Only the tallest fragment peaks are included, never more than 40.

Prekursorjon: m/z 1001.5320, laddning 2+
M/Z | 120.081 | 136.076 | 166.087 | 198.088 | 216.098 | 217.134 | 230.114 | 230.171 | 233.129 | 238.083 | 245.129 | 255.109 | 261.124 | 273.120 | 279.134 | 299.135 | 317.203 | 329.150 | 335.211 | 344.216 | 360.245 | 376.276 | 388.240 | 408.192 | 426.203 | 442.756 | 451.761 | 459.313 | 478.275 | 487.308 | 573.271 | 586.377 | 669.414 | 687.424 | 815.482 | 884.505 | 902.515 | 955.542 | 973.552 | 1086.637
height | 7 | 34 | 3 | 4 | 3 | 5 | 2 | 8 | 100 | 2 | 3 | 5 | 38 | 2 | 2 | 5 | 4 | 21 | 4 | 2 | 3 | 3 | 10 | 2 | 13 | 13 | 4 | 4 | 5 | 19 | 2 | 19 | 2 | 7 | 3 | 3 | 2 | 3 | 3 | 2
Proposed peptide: [TMT6plex]-SAVVTQSALGNTAFPYF
Match probability: 0.99
Chemical formula: C90[13C]4H141N20[15N]O27
Explained intensity: 89%
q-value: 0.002
Protein: Light harvesting protein (Lhcf2, R1ED82)
Location: 182-198
Taxon: Emiliania huxleyi
Interpreted peaks: 120.081 Imm-F, 136.076 Imm-Y, 166.087 y1, 198.088 int(QS-H2O), 216.098 int(QS), 217.134 int(FP-CO), 230.114 int(TQ), 230.171 cleaved tag, 233.129 int(PY-CO), 245.129 int(FP), 255.109 int(GNT-H2O), 261.124 int(PY), 273.120 int(GNT), 317.203 b1, 329.150 y2, 360.245 a2, 388.240 b2, 408.192 y3-H2O, 426.203 y3, 459.313 a3, 487.308 b3, 573.271 y4, 586.377 b4, 669.414 b5-H2O, 687.424 b5, 815.482 b6, 884.505 b7-H2O, 902.515 b7, 955.542 b8-H2O, 973.552 b8, 1086.637 b9

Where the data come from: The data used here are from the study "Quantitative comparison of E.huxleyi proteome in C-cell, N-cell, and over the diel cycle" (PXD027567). Organism(s): Emiliania huxleyi. The protein sample was treated with trypsin for digestion. Acquisition: HCD on Q Exactive HF.